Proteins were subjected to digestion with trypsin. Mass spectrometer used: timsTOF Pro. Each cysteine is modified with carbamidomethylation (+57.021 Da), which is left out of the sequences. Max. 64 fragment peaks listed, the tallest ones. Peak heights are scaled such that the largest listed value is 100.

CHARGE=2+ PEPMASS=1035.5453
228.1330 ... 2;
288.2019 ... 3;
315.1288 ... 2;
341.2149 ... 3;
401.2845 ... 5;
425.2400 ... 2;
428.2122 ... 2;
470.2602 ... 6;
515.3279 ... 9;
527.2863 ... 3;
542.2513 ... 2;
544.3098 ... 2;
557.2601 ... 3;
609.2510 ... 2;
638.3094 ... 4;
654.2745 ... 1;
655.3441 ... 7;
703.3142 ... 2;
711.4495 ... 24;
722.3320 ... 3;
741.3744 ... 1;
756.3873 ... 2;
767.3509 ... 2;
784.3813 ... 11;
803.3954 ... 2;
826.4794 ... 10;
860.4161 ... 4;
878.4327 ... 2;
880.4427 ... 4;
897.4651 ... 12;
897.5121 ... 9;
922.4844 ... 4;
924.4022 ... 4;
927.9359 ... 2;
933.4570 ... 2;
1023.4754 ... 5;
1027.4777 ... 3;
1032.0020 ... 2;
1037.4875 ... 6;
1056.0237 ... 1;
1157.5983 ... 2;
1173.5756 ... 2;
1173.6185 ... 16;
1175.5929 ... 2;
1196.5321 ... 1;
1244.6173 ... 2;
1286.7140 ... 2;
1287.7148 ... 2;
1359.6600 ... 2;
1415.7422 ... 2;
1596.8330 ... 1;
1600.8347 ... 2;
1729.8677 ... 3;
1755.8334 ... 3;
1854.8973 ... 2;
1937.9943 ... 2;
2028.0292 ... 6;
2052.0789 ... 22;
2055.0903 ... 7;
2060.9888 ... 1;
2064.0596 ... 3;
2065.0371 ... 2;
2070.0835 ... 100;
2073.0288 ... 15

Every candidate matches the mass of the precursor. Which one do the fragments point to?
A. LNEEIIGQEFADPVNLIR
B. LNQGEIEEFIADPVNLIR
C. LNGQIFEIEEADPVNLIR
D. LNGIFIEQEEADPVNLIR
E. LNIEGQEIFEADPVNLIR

Answer E: LNIEGQEIFEADPVNLIR.

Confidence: very strong, 99%
Matched peaks: y2 288.2019, y3 401.2845, y4 515.3279, y6 711.4495, y7 826.4794, y8 897.5121, y10 1173.6185, y11 1286.7140, y12 1415.7422, y14 1600.8347, y15 1729.8677, b2 228.1330, b3 341.2149, b4 470.2602, b5 527.2863, b6 655.3441, b7 784.3813, b8 897.4651, b10 1173.5756, b11 1244.6173, b12 1359.6600, b6-NH3 638.3094, b7-NH3 767.3509, b8-NH3 880.4427, a7 756.3873, p 2070.0835, int(EGQ) 315.1288, int(IEGQ) 428.2122, y11 isotope 1287.7148